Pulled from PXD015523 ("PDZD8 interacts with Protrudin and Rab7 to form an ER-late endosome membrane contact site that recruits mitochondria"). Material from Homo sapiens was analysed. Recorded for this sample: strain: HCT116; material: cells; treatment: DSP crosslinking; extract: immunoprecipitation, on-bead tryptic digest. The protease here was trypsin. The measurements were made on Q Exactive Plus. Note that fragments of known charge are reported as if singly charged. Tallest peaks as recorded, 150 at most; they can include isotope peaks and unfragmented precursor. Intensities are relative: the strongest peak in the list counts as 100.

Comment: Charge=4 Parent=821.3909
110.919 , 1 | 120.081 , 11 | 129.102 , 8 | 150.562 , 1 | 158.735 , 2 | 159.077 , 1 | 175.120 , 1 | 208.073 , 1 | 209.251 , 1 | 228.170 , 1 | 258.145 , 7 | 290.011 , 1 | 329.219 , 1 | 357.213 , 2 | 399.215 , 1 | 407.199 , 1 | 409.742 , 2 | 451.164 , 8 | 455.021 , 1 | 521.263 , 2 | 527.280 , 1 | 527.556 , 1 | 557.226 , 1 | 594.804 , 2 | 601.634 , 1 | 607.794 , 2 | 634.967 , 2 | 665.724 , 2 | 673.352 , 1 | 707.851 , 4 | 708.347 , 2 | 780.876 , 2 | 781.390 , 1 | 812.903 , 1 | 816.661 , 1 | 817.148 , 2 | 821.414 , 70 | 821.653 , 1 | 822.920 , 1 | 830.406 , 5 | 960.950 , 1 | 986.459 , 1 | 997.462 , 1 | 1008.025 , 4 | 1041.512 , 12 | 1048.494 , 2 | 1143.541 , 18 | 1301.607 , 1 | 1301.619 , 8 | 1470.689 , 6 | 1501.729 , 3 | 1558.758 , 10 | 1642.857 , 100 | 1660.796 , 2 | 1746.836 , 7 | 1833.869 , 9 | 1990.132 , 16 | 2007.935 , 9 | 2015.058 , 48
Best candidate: SGLVKPGSEADFSSSSSTGSISAPEVHMSTAGSK [probable]
PTMs: none; Chemical formula: C136H220N38O54S; Calculated monoisotopic mass: 3281.5358 Da; Explained intensity: 30%; Bond coverage: 15 of 33; Protein: Syntabulin (SYBU, Q9NX95); Position in protein: 137-170; Taxon: Homo sapiens; Observed mass: 3281.534 Da; Residues whose order the peaks leave open: S1-L3, K5-D11, P24-K34
Labelled peaks:
120.081	imm F
129.102	y1-H2O
258.145	b3
329.219	a4
357.213	b4
521.263	b11(2+)
594.804	b12(2+)
607.794	y12(2+)
707.851	y14(2+)
708.347	y14(2+) isotope
817.148	precursor-NH3(4+)
830.406	y17(2+)
960.950	y20(2+)
1041.512	b11
1143.541	y11
1301.619	y13
1501.729	y15
1558.758	y16
1746.836	y18
1833.869	y19
2007.935	y21